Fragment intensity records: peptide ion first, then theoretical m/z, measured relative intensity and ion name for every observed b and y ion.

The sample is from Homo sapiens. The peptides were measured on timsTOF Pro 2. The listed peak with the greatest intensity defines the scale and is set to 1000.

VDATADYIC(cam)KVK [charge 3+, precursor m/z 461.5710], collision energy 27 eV
642.319,1000 = y11²⁺
498.763,667 = y8²⁺
647.391,638 = y5
584.805,547 = y10²⁺
1097.566,535 = y9
387.187,490 = b4
996.518,366 = y8
374.276,362 = y3
549.287,362 = y9²⁺
534.307,317 = y4
573.251,268 = b6
810.454,202 = y6
925.481,198 = y7
463.244,128 = y7²⁺

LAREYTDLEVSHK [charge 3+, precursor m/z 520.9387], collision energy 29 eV
599.315,1000 = y5
633.336,892 = b5
371.204,757 = y3
827.426,719 = y7
724.362,708 = y12²⁺
414.217,660 = y7²⁺
470.272,627 = y4
962.494,616 = b8
707.852,546 = b12²⁺
712.399,535 = y6
928.473,492 = y8
425.209,459 = b7²⁺
546.272,459 = y9²⁺
849.410,335 = b7
734.383,286 = b6

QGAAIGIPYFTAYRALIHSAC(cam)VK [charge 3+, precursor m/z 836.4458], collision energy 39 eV
948.993,1000 = y16²⁺
1090.588,813 = y19²⁺
1126.106,670 = y20²⁺
1005.535,665 = y17²⁺
1034.046,665 = y18²⁺
441.246,564 = b5
328.162,560 = b4
1161.625,526 = y21²⁺
611.351,469 = b7
745.401,450 = y13²⁺
1190.136,440 = y22²⁺
694.877,416 = y12²⁺
755.396,407 = b14²⁺
564.281,349 = y5
1016.044,349 = b19²⁺
257.124,344 = b3
701.340,340 = y6
814.424,330 = y7
477.249,278 = y4
1353.684,278 = b13
1190.620,263 = b12
498.267,254 = b6
1018.536,249 = b10
847.457,43 = b16²⁺

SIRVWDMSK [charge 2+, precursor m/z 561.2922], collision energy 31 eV
757.399,1000 = b6
975.472,584 = b8
642.372,515 = b5
921.461,472 = y7
480.212,455 = y4
365.185,433 = y3
765.360,407 = y6
234.145,290 = y2
888.440,247 = b7